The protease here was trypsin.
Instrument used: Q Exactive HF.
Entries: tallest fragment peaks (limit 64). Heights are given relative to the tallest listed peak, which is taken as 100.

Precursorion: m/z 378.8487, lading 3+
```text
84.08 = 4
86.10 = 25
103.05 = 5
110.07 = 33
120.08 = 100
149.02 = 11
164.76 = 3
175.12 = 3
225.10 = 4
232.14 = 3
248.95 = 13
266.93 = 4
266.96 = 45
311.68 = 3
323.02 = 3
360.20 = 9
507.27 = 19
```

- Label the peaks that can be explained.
  175.12 is y1, 232.14 is y2, 360.20 is y3, 507.27 is y4, 86.10 is Imm-L/I, 110.07 is Imm-H, 120.08 is Imm-F

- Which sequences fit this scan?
  FLDDHFQGR (confidence 0.98)